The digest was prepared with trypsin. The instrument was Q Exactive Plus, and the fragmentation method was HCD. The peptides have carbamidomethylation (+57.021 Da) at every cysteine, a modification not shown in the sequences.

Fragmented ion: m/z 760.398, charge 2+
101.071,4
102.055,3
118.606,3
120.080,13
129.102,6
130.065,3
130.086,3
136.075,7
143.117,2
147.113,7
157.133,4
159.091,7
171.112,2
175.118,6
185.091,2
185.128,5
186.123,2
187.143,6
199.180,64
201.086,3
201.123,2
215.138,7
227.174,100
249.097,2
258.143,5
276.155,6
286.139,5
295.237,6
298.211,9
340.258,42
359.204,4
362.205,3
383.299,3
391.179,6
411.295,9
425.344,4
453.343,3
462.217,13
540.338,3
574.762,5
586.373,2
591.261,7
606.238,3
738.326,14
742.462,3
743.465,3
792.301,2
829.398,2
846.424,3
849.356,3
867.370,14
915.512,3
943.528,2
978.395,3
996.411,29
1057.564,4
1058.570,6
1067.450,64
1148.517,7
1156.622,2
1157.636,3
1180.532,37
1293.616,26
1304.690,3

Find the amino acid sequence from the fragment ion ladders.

A precursor at m/z 760.398 with charge 2+ means a neutral mass of 1518.781 Da.

The y series is read from the C-terminus and starts from water plus a proton (19.018):
y1 147.113: +128.095 = K
y2 276.155: +129.042 = E
y3 391.179: +115.024 = D
y4 462.217: +71.038 = A
y5 591.261: +129.044 = E
y6 738.326: +147.065 = F
y7 867.370: +129.044 = E
y8 996.411: +129.041 = E
y9 1067.450: +71.039 = A
y10 1180.532: +113.082 = L/I
y11 1293.616: +113.084 = L/I
From the end of the y ladder to the whole peptide (MH+): 226.17 = tentatively L/I + L/I

b series, N-terminal residue first, counted from a proton (1.007):
b2 227.174: +226.167 = tentatively L/I + L/I
b3 340.258: +113.084 = L/I
b4 453.343: +113.085 = L/I
b? 1058.570: +605.227 = a stretch of undetermined residues

Putting the steps together: {226.167}LLAEEFEADEK. This is not a full sequence. I and L are not distinguished.

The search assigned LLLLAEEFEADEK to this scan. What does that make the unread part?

LL weighs 226.168, for the gap of 226.167.
The whole peptide comes to 1518.782 Da, against 1518.781 measured.

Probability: 99%
Peak annotations: 102.055 -> immonium E, 120.080 -> immonium F, 129.102 -> y1-H2O, 130.086 -> y1-NH3, 147.113 -> y1, 157.133 -> internal LA-CO, 185.128 -> internal LA, 199.180 -> a2, 201.086 -> internal AE, 227.174 -> b2, 258.143 -> y2-H2O, 276.155 -> y2, 298.211 -> internal LLA, 340.258 -> b3, 391.179 -> y3, 411.295 -> internal LLLA, 425.344 -> a4, 453.343 -> b4, 462.217 -> y4, 591.261 -> y5, 738.326 -> y6, 849.356 -> y7-H2O, 867.370 -> y7, 978.395 -> y8-H2O, 996.411 -> y8, 1058.570 -> b9, 1067.450 -> y9, 1180.532 -> y10, 1293.616 -> y11